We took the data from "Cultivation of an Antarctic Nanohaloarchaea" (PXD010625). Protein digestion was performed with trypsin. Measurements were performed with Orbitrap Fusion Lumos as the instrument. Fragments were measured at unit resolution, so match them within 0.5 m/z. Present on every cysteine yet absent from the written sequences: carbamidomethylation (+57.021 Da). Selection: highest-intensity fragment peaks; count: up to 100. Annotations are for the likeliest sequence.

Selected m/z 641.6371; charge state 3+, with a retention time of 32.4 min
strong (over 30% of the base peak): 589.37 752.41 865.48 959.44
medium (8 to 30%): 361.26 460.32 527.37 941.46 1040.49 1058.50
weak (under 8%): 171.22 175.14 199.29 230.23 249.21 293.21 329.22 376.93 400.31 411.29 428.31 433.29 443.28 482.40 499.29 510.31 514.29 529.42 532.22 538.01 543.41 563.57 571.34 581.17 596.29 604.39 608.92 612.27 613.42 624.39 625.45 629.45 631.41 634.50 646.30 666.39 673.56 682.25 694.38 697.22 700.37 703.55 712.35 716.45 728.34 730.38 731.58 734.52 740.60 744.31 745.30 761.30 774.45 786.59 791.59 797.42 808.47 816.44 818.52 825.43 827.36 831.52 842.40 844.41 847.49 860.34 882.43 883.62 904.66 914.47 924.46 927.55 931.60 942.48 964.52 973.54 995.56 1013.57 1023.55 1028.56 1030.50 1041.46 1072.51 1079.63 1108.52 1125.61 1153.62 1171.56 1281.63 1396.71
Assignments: 171.22 [a2], 175.14 [y1], 199.29 [b2], 361.26 [y3], 428.31 [b4], 443.28 [y4-NH3], 460.32 [y4], 510.31 [b5-NH3], 527.37 [b5], 571.34 [y5-H2O], 589.37 [y5], 624.39 [b6-H2O], 712.35 [b7-NH3], 752.41 [y6], 844.41 [b8], 847.49 [y7-H2O], 865.48 [y7], 941.46 [b9-H2O], 942.48 [b9-H2O M+1], 959.44 [b9], 964.52 [y8], 1040.49 [b10-H2O], 1058.50 [b10], 1079.63 [y9], 1153.62 [b11-H2O], 1171.56 [b11], 1281.63 [y11], 1396.71 [y12]
Peptide matches:
  VVDNVDSDDVIYEVGER (0.99)
Modifications: none; Formula: C81H127N21O33; Calculated monoisotopic mass: 1921.8905 Da; Precursor mass error: -0.5 ppm; Backbone bonds with an ion: 12 of 16; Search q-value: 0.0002; Precursor neutral mass: 1921.889 Da